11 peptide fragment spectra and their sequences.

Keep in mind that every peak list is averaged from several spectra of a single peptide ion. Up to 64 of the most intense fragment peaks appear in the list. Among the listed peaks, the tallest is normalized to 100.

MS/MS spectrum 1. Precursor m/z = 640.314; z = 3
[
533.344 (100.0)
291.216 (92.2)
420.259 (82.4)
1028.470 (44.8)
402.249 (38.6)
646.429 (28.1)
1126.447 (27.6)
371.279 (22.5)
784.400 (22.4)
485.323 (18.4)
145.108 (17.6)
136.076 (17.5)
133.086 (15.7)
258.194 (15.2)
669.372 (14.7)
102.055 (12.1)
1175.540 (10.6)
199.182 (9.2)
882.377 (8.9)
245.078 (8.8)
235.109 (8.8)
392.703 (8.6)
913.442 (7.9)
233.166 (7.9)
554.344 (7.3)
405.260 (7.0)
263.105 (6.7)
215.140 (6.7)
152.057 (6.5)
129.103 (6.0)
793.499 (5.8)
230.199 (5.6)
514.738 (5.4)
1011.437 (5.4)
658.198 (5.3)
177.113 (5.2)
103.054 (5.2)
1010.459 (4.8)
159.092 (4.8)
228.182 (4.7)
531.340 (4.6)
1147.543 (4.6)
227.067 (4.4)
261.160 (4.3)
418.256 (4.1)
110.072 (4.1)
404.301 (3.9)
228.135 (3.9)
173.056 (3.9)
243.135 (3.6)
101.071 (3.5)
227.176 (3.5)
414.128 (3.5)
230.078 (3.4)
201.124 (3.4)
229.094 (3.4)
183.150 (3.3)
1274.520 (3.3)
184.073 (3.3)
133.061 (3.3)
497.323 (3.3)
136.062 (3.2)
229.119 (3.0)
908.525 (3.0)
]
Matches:
#1 (+144.10)-IINS(+79.97)DDEDFLLEK(+144.10) - confident
Elemental formula: C76[13C]6H132N17[15N]2O31P
Matched peaks: y3 = 533.344, y1 = 291.216, y2 = 420.259, b8-98 = 1028.470, y2-18 = 402.249, y4 = 646.429, b8 = 1126.447, b2 = 371.279, b6-98 = 784.400, b3 = 485.323, tag ion = 145.108, b1 = 258.194, b5-98 = 669.372, immonium E = 102.055, b9-98 = 1175.540, int(LL-28) = 199.182, b6 = 882.377, int(DE) = 245.078, int(DF-28) = 235.109, b7-98 = 913.442, int(FL-28) = 233.166, b4-98 = 554.344, int(DF) = 263.105, int(LE-28) = 215.140, y5 = 793.499, a1 = 230.199, int(DE-18) = 227.067, int(FL) = 261.160, int(IN) = 228.135, int(LE) = 243.135, int(LL) = 227.176, y6 = 908.525

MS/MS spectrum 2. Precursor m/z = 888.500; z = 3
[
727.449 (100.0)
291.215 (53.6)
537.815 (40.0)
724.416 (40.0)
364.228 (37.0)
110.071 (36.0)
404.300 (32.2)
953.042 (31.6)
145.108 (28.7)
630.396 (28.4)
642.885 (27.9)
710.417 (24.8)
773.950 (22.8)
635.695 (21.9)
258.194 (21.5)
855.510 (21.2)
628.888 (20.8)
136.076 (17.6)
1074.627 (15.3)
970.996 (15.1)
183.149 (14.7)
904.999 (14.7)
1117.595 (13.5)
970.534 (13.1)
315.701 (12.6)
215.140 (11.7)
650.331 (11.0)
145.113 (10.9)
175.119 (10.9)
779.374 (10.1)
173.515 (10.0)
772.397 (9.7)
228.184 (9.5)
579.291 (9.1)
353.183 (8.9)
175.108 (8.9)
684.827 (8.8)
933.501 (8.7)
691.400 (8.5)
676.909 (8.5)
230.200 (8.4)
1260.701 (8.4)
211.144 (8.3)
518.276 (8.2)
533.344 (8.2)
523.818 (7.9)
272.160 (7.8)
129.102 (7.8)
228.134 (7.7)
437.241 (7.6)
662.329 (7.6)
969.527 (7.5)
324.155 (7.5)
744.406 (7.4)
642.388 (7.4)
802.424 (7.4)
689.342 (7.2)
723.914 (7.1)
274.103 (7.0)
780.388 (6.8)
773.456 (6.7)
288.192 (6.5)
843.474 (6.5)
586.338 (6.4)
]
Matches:
#1 (+144.10)-LMENGLK(+144.10)PIYVFDGAPPELK(+144.10) - confident
Elemental formula: C116[13C]9H199N26[15N]3O32S
Matched peaks: y5 = 727.449, y1 = 291.215, b7^2 = 537.815, b10^2 = 724.416, y5^2 = 364.228, y2 = 404.300, tag ion = 145.108, y4 = 630.396, b9^2 = 642.885, y5-17 = 710.417, b11^2 = 773.950, b1 = 258.194, y7 = 855.510, immonium Y = 136.076, b7 = 1074.627, int(PI-28) = 183.149, b13^2 = 904.999, y9 = 1117.595, y8 = 970.534, y4^2 = 315.701, b14^2 = 933.501, a1 = 230.200, int(PI) = 211.144, b3 = 518.276, y3 = 533.344, int(PPEL) = 437.241, int(PPE) = 324.155, b6 = 802.424, b5 = 689.342, b8^2 = 586.338

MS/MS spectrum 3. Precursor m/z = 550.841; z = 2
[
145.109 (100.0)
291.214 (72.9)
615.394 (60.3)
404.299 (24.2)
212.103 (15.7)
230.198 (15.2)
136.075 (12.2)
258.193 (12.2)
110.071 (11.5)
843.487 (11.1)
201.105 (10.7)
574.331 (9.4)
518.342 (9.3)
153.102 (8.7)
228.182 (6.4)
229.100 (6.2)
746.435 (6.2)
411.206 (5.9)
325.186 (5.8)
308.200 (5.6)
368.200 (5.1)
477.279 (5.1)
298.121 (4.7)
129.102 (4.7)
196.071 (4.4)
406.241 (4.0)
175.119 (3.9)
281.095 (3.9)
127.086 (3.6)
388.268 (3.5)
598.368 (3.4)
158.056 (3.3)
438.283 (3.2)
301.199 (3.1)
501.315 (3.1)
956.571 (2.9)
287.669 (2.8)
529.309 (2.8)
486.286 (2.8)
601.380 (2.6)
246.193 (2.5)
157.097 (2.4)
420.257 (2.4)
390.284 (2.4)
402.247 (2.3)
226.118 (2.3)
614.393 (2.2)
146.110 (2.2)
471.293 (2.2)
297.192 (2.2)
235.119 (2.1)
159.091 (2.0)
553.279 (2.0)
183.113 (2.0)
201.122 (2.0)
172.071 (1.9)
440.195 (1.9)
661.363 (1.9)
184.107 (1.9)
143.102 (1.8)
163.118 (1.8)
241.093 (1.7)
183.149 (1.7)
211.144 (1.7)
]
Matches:
#1 (+144.10)-LPMPNLK(+144.10) - confident
Elemental formula: C45[13C]6H89N11[15N]2O11S
Matched peaks: tag ion = 145.109, y1 = 291.214, y4 = 615.394, y2 = 404.299, int(PN) = 212.103, a1 = 230.198, b1 = 258.193, y6 = 843.487, int(PM-28) = 201.105, y3 = 518.342, int(PM) = 229.100, y5 = 746.435, int(PNL) = 325.186, y4^2 = 308.200, y4-17 = 598.368, y3-17 = 501.315, b3 = 486.286, tag ion iso1 = 146.110, int(PMPNL) = 553.279, int(PMPN) = 440.195, int(PN-28) = 184.107

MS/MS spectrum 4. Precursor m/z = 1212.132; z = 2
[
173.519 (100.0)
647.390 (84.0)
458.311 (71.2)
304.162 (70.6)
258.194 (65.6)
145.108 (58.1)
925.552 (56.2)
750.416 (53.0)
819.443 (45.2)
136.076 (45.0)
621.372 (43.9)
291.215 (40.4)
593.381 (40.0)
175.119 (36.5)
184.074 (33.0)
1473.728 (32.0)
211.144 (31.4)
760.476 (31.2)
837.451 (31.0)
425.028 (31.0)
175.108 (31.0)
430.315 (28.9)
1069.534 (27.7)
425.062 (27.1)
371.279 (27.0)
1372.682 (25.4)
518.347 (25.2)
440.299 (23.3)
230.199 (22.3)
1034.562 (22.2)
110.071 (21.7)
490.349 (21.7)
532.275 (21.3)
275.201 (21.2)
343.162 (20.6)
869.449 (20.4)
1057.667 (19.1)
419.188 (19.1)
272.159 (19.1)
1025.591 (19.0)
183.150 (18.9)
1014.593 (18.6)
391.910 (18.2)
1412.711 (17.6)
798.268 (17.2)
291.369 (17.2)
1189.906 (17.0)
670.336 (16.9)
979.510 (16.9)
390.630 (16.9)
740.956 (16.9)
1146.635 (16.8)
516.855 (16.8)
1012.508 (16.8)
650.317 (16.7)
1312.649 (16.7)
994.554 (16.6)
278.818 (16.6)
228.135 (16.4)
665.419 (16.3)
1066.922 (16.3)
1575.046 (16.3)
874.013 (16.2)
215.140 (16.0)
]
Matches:
#1 (+144.10)-ISLYESLTGFVAEVTHLDER - confident
Elemental formula: C106[13C]3H171N26[15N]O35
Matched peaks: b3 = 458.311, y2 = 304.162, b1 = 258.194, tag ion = 145.108, b5 = 750.416, b6-18 = 819.443, immonium Y = 136.076, b4 = 621.372, a4 = 593.381, y1 = 175.119, y13 = 1473.728, b6 = 837.451, a3 = 430.315, y9 = 1069.534, y12 = 1372.682, b3-18 = 440.299, a1 = 230.199, immonium H = 110.071, y4 = 532.275, y7 = 869.449, y3 = 419.188, int(LTG) = 272.159

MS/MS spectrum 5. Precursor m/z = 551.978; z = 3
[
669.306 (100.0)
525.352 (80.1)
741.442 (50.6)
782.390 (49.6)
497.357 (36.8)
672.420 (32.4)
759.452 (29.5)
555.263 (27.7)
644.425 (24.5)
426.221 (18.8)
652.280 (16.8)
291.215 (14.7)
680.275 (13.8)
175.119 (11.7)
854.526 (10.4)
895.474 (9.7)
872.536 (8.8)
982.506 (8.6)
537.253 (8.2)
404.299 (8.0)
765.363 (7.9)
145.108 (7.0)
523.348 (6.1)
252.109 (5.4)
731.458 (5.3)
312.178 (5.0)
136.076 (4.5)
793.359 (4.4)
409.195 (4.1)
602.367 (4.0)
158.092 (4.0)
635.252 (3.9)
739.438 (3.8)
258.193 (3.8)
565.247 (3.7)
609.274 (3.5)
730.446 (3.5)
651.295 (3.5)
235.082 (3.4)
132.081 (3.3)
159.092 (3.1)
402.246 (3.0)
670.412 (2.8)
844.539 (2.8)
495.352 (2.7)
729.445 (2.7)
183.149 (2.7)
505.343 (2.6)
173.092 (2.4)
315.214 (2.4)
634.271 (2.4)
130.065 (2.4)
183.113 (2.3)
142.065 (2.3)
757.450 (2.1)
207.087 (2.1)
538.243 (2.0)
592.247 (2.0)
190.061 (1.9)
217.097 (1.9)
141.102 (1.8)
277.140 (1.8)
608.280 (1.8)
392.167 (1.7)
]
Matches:
#1 (+144.10)-LGPLFSLLNENHR - confident
Elemental formula: C72[13C]3H120N21[15N]O20
Matched peaks: y5 = 669.306, b4 = 525.352, b6-18 = 741.442, y6 = 782.390, a4 = 497.357, b5 = 672.420, b6 = 759.452, y4 = 555.263, a5 = 644.425, y3 = 426.221, y5-17 = 652.280, y1 = 175.119, b7-18 = 854.526, y7 = 895.474, b7 = 872.536, y8 = 982.506, y4-18 = 537.253, y6-17 = 765.363, tag ion = 145.108, int(NH) = 252.109, a6 = 731.458, y2 = 312.178, y3-17 = 409.195, y1-17 = 158.092, b1 = 258.193, y5-18 = 651.295, a7 = 844.539, b2 = 315.214

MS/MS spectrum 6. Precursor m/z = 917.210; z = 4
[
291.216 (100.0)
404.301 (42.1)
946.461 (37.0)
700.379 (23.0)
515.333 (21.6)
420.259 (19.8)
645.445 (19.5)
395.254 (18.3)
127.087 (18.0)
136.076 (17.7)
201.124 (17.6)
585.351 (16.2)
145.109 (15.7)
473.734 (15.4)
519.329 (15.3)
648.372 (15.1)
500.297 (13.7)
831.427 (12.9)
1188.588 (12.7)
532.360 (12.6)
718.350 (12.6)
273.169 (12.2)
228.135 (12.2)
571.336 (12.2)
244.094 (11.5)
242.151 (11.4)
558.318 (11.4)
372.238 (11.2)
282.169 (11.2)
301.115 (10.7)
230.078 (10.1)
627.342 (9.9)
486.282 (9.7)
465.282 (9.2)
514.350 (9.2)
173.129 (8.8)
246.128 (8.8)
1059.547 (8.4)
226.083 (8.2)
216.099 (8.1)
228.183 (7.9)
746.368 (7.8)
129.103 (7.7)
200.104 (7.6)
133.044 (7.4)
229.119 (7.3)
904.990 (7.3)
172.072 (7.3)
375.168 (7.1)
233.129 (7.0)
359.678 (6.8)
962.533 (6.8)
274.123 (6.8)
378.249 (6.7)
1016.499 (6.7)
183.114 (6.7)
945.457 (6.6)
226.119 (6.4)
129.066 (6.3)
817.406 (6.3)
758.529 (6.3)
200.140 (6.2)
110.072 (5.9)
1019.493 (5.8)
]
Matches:
#1 (+144.10)-HIYC(+57.02)IDIEPYNTNNNEDIGSIQC(+57.02)LLQIK(+144.10) - fairly confident
Elemental formula: C154[13C]6H253N41[15N]2O51S2
Matched peaks: y1 = 291.216, y2 = 404.301, b6 = 946.461, y3-17 = 515.333, y4 = 645.445, b2 = 395.254, immonium Y = 136.076, int(SI) = 201.124, tag ion = 145.109, b6^2 = 473.734, b5 = 831.427, b8 = 1188.588, y3 = 532.360, b4 = 718.350, int(NE) = 244.094, int(IQ) = 242.151, b3 = 558.318, b1 = 282.169, y3-18 = 514.350, int(SI-28) = 173.129, int(C(+57.02)I-28) = 246.128, b7 = 1059.547, int(NE-18) = 226.083, int(NT) = 216.099, immonium C(cam) = 133.044, int(ID) = 229.119, int(PYN) = 375.168, b4^2 = 359.678, int(C(+57.02)I) = 274.123, int(SI-18) = 183.114, y5 = 758.529, immonium H = 110.072

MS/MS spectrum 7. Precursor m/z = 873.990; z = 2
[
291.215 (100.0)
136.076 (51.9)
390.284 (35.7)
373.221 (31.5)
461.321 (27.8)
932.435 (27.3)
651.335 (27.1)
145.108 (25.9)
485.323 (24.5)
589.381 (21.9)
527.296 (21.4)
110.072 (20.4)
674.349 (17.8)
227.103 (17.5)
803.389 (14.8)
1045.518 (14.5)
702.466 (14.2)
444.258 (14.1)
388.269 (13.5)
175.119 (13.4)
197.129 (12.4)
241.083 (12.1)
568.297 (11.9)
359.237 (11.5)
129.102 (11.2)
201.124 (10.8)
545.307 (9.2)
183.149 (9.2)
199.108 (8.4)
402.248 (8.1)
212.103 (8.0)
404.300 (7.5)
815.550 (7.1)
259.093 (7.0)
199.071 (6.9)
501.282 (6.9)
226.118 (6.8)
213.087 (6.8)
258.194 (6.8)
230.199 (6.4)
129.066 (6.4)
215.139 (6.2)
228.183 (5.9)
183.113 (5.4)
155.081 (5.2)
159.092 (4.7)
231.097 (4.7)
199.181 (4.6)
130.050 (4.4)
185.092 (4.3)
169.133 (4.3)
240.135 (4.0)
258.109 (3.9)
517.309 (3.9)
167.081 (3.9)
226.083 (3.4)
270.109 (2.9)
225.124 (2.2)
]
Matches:
#1 (+144.10)-LDATEEELIQAVK(+144.10) - confident
Elemental formula: C71[13C]6H131N17[15N]2O26
Matched peaks: y1 = 291.215, y2 = 390.284, b2 = 373.221, y3 = 461.321, b7 = 932.435, tag ion = 145.108, y4 = 589.381, b4-18 = 527.296, b5 = 674.349, b6 = 803.389, b8 = 1045.518, y5 = 702.466, b3 = 444.258, int(EE-18) = 241.083, b4 = 545.307, y6 = 815.550, int(EE) = 259.093, int(TE-18) = 213.087, b1 = 258.194, a1 = 230.199, int(TE) = 231.097, a4 = 517.309

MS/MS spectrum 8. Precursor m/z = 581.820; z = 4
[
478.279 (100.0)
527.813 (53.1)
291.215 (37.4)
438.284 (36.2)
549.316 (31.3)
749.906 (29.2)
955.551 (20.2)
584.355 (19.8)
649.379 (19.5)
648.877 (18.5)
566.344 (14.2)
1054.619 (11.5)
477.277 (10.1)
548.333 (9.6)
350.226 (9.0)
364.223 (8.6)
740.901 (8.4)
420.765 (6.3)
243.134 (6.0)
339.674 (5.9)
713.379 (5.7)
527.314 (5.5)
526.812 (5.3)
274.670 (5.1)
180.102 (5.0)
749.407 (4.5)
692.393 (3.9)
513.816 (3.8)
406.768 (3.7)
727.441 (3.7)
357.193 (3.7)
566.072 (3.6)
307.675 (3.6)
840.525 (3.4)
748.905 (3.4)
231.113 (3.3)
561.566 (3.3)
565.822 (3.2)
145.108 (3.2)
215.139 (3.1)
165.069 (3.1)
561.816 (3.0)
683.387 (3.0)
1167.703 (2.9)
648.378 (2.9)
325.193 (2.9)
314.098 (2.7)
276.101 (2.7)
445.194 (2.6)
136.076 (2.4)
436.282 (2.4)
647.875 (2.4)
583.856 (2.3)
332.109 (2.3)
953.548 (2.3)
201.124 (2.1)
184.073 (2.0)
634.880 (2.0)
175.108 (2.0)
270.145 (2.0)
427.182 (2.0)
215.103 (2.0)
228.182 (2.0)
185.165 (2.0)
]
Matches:
#1 (+144.10)-K(+144.10)YFLDVLESDLM(+15.99)QFK(+144.10) - confident
Elemental formula: C100[13C]9H170N21[15N]3O29S
Matched peaks: b5^2 = 478.279, b6^2 = 527.813, y1 = 291.215, y2 = 438.284, y3-17 = 549.316, b10^2 = 749.906, b5 = 955.551, b7^2 = 584.355, y4-64 = 649.379, b8^2 = 648.877, y3 = 566.344, b6 = 1054.619, y3-18 = 548.333, b3^2 = 364.223, b10-18^2 = 740.901, b4^2 = 420.765, int(LE) = 243.134, y4 = 713.379, b9^2 = 692.393, b3 = 727.441, y4^2 = 357.193, p-64^4 iso1 = 566.072, b4 = 840.525, p-64^4 = 565.822, tag ion = 145.108, int(LE-28) = 215.139, b9-18^2 = 683.387, b7 = 1167.703, y4-64^2 = 325.193, int(ESD-18) = 314.098, int(M(+15.99)Q) = 276.101, int(LESD) = 445.194, immonium Y = 136.076, int(ESD) = 332.109, int(DV) = 215.103

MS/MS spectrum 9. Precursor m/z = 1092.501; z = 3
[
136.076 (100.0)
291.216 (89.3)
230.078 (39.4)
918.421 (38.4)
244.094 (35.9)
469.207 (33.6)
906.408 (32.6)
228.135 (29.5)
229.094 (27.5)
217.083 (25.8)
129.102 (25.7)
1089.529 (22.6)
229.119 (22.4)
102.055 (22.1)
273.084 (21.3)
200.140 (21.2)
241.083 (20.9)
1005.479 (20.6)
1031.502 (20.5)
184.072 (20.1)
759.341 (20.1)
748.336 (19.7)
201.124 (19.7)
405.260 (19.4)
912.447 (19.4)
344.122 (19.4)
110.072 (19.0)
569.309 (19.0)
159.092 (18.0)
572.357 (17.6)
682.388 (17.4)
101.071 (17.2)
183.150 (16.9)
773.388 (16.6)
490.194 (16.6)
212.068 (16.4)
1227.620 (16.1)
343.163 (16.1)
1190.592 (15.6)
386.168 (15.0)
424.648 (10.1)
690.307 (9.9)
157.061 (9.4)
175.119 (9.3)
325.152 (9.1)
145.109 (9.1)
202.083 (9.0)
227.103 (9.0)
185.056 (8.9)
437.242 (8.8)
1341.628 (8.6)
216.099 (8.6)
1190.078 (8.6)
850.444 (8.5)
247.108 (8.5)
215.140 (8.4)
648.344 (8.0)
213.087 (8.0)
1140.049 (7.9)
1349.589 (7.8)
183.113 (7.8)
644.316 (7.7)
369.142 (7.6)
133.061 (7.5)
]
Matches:
#1 (+144.10)-GNVNDDFVNDNFIYYDSNIDDIYDK(+144.10) - fairly confident
Elemental formula: C140[13C]6H207N33[15N]2O51
Matched peaks: immonium Y = 136.076, y1 = 291.216, b7 = 906.408, b8 = 1005.479, b6 = 759.341, y6 = 912.447, int(NDN) = 344.122, y3 = 569.309, y4 = 682.388, int(NID) = 343.163, tag ion = 145.109, y10 = 1341.628, b5 = 644.316

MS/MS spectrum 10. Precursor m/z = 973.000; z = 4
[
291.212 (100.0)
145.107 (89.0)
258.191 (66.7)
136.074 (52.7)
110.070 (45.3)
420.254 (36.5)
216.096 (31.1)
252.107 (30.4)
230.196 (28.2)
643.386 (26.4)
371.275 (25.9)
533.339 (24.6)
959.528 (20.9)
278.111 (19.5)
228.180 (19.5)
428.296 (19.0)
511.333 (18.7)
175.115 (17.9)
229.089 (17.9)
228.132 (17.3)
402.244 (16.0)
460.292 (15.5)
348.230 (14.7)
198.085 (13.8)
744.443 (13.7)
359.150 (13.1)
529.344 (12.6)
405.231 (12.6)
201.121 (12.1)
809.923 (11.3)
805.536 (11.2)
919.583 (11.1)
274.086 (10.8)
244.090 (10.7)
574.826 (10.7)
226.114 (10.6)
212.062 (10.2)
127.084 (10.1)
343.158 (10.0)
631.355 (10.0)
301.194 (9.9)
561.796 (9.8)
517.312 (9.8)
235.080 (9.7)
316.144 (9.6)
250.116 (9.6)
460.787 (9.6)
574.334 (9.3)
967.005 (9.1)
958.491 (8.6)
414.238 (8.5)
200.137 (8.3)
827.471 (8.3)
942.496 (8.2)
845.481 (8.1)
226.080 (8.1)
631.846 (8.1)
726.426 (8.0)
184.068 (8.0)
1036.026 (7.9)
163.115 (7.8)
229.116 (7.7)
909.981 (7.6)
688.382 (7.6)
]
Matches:
#1 (+144.10)-LIGTNTTNYNLDIQNHNTVNENNNNNK(+144.10)IEK(+144.10) - confident
Elemental formula: C155[13C]9H266N49[15N]3O57
Matched peaks: y1 = 291.212, tag ion = 145.107, b1 = 258.191, immonium Y = 136.074, immonium H = 110.070, y2 = 420.254, int(TN) = 216.096, int(NH) = 252.107, a1 = 230.196, b5 = 643.386, b2 = 371.275, y3 = 533.339, b8 = 959.528, int(NY) = 278.111, b3 = 428.296, b4-18 = 511.333, int(NN) = 229.089, int(NL) = 228.132, y2-18 = 402.244, y5^2 = 460.292, int(TN-18) = 198.085, b6 = 744.443, b4 = 529.344, int(TV) = 201.121, y11^2 = 809.923, y4 = 805.536, y5 = 919.583, int(NE) = 244.090, y7^2 iso1 = 574.826, int(NLD) = 343.158, y8^2 = 631.355, y6^2 = 517.312, int(NY-28) = 250.116, y5^2 iso1 = 460.787, y7^2 = 574.334, y14^2 = 967.005, y14-17^2 = 958.491, int(NL-28) = 200.137, b7-18 = 827.471, b8-17 = 942.496, b7 = 845.481, int(NE-18) = 226.080, y8^2 iso1 = 631.846, b6-18 = 726.426, b17^2 = 1036.026, int(LD) = 229.116, y13^2 = 909.981, y9^2 = 688.382

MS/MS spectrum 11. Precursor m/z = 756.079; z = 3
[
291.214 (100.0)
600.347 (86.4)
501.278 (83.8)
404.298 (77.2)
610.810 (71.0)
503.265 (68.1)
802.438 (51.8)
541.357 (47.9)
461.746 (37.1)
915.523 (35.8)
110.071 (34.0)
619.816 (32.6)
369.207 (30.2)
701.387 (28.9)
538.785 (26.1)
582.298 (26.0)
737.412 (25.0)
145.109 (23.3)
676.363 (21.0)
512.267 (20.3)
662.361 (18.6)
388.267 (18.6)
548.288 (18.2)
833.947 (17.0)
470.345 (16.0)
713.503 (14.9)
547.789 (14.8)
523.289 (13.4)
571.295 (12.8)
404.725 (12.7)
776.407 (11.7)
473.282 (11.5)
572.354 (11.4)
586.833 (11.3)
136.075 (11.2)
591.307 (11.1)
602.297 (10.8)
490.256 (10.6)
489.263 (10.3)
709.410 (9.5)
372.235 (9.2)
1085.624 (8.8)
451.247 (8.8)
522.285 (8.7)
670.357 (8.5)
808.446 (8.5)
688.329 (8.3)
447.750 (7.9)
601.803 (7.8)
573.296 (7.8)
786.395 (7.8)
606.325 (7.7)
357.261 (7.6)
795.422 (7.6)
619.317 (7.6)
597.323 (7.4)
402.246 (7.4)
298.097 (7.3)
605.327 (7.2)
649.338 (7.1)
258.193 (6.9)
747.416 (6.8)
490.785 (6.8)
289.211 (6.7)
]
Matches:
#1 (+144.10)-INEVHANTASGLLTC(+57.02)HLK(+144.10) - confident
Elemental formula: C92[13C]6H164N28[15N]2O29S
Matched peaks: y1 = 291.214, b4 = 600.347, b3 = 501.278, y2 = 404.298, b11-18^2 = 610.810, b8-18^2 = 503.265, y5 = 802.438, y3 = 541.357, b7^2 = 461.746, y6 = 915.523, immonium H = 110.071, b11^2 = 619.816, b5^2 = 369.207, y4 = 701.387, b9-18^2 = 538.785, b10-18^2 = 582.298, b5 = 737.412, tag ion = 145.109, b12^2 = 676.363, b8^2 = 512.267, b9^2 iso1 = 548.288, y14^2 = 833.947, b9^2 = 547.789, b6^2 = 404.725, a3 = 473.282, a4 = 572.354, y9^2 = 586.833, b10^2 = 591.307, a5 = 709.410, b2 = 372.235, y8 = 1085.624, y17^3 = 670.357, b6 = 808.446, int(C(+57.02)H) = 298.097, b1 = 258.193

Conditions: In terms of species, the sample is from Plasmodium falciparum. Fragmentation type: HCD.